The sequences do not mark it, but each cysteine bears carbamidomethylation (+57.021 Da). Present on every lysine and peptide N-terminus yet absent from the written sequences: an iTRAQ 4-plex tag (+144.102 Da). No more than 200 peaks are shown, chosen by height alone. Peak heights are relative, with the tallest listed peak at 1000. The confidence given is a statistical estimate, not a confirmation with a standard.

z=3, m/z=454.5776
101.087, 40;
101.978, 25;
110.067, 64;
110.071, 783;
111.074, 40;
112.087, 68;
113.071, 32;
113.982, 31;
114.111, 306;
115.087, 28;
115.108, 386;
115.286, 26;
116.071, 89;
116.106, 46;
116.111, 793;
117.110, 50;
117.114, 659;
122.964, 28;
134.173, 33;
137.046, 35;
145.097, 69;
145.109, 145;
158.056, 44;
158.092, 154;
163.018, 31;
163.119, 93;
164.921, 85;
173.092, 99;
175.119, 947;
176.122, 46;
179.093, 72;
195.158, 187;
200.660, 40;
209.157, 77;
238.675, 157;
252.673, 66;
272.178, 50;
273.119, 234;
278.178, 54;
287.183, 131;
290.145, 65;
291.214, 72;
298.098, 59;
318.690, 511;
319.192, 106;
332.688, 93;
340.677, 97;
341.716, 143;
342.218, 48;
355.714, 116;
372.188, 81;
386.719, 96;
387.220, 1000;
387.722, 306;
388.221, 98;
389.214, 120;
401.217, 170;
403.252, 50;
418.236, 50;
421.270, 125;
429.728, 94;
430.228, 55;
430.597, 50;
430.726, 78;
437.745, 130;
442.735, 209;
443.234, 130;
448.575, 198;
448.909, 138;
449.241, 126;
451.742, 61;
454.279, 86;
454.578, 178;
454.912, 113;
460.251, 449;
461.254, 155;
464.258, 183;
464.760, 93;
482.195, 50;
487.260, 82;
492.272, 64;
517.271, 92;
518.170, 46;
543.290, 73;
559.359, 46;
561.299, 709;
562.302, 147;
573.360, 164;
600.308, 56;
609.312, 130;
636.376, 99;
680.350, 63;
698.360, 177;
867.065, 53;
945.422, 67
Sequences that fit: {"KSCHTAVDR": "almost certain, 99%"}
Theoretical neutral mass: 1360.7125 Da; Precursor mass error: -1.1 ppm; Neutral mass: 1360.711 Da
Fragment assignments: 175.119 (y1); 290.145 (y2); 389.214 (y3); 460.251 (y4); 561.299 (y5); 698.360 (y6); 945.422 (y8); 209.157 (b1^2+); 252.673 (b2^2+); 332.688 (b3^2+); 401.217 (b4^2+); 451.742 (b5^2+); 487.260 (b6^2+); 158.092 (y1-17); 273.119 (y2-17); 372.188 (y3-17); 543.290 (y5-18); 680.350 (y6-18); 340.677 (y6-18^2+); 442.735 (b5-18^2+); 636.376 (a3); 448.575 (precursor-18^3+); 454.578 (precursor^3+); 145.097 (int(TA-28)); 173.092 (int(TA)); 298.098 (int(CH)); 110.071 (imm. H); 112.087 (imm. R-17); 145.109 (whole tag); 114.111 (reporter ion); 115.108 (reporter ion); 116.106 (reporter ion); 116.111 (reporter ion); 117.110 (reporter ion); 117.114 (reporter ion); 111.074 (imm. H isotope); 176.122 (y1 isotope); 443.234 (b5-18^2+ isotope); 448.909 (precursor-18^3+ isotope); 449.241 (precursor-18^3+ 2nd isotope); 454.912 (precursor^3+ isotope); 461.254 (y4 isotope); 562.302 (y5 isotope)

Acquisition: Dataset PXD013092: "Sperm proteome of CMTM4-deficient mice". Biological source: Mus musculus. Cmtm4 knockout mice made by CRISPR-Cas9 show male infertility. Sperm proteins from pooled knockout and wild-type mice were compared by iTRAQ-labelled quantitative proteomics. Sample details: material: sperm; itraq mix: Cmtm4 knockout and wild type. Digestion enzyme: trypsin. The mass spectrometer used for acquisition was Q Exactive.